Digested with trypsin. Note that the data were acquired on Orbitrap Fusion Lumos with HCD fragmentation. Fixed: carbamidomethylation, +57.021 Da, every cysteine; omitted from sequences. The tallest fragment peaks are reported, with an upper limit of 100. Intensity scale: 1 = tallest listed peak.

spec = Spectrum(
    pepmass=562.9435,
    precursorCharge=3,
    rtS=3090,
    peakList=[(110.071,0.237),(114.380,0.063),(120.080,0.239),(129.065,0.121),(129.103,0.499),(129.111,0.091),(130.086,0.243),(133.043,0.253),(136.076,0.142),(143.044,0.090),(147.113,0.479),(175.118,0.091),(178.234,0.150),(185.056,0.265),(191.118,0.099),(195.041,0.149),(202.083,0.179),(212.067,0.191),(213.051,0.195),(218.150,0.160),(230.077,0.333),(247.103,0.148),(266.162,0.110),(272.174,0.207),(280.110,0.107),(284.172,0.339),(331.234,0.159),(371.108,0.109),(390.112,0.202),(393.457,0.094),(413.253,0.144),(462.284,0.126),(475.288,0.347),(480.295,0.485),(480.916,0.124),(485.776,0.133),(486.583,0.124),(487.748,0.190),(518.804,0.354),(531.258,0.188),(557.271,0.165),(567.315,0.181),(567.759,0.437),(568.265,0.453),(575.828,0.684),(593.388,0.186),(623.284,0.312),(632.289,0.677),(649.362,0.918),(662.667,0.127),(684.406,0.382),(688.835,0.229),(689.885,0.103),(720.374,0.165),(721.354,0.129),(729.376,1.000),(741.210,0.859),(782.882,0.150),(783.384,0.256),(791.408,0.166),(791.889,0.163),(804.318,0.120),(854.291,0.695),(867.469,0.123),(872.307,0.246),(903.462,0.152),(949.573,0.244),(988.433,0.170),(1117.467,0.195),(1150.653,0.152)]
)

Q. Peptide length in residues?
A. A total of 14 residues.

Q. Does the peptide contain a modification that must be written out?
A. Nope.

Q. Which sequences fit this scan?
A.
* DNCFNSPMKLPVHK, probability 0.99

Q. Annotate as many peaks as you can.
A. {"immonium H": 110.071, "immonium F": 120.080, "y1-18": 129.103, "y1-17": 130.086, "immonium C(cam)": 133.043, "y1": 147.113, "a2": 202.083, "b2-18": 212.067, "b2-17": 213.051, "b2": 230.077, "y2-18": 266.162, "y2": 284.172, "b3": 390.112, "y4-18": 462.284, "y8^2": 475.288, "y4": 480.295, "y9^2": 518.804, "parent-17^3": 557.271, "y10-17^2": 567.315, "y10^2": 575.828, "y5": 593.388, "y11^2": 649.362, "y12-18^2": 720.374, "y12^2": 729.376, "y8": 949.573, "y10": 1150.653}

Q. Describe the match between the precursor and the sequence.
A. Computed m/z 562.9412, giving +4.1 ppm error.

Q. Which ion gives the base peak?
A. At m/z 729.376 the ion is y12^2, which denotes the last 12 residues (CFNSPMKLPVHK), charge 2+.

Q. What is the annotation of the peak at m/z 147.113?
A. Ion: y1. m/z: 147.113. Corresponds to the last residue (K), charge 1+.

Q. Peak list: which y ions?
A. y1, y2, y4, y5, y8, y9, y10, y11 and y12.